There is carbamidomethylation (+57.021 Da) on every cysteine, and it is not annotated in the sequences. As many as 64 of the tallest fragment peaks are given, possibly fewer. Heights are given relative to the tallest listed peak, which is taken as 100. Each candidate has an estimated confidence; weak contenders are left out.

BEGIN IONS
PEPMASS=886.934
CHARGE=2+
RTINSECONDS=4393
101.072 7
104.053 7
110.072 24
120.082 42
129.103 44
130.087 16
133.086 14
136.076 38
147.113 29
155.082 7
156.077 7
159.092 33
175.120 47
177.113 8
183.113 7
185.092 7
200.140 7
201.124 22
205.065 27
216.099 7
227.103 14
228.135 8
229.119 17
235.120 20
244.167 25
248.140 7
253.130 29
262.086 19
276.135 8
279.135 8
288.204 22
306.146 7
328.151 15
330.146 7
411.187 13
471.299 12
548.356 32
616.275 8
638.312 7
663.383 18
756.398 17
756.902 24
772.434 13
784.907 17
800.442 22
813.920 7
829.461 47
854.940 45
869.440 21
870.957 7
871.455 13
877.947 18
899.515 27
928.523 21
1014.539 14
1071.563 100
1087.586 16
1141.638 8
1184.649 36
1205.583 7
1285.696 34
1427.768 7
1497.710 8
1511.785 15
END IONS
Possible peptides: {"M[+15.9949]GGPETLGDVHDFLLR": 0.99}
Modifications: oxidation on M1 | Calculated mass: 1771.8563 Da | Intensity explained: 51% | Bond coverage: 12 of 15 | Source protein: Ferrochelatase, mitochondrial (FECH, P22830) | Taxon: Homo sapiens
Fragment ions:
m/z 104.053: imm M
m/z 110.072: imm H
m/z 120.082: imm F
m/z 155.082: int(GP)
m/z 175.120: y1
m/z 205.065: b2
m/z 227.103: int(PE)
m/z 262.086: b3
m/z 288.204: y2
m/z 328.151: int(PET)
m/z 548.356: y4
m/z 638.312: b7-64
m/z 663.383: y5
m/z 756.398: y13^2
m/z 756.902: y13^2+i
m/z 784.907: y14^2
m/z 800.442: y6
m/z 854.940: p-64^2
m/z 899.515: y7
m/z 1014.539: y8
m/z 1071.563: y9
m/z 1184.649: y10
m/z 1285.696: y11
m/z 1511.785: y13

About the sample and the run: The sample was sourced from Homo sapiens. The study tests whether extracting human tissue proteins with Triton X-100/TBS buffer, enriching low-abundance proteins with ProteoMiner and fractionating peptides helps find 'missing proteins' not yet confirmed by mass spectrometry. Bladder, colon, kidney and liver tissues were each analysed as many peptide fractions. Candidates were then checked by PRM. Sample conditions: material: kidney tissue; method: LC-MS/MS, Q Exactive HF. How were the ions fragmented? By HCD.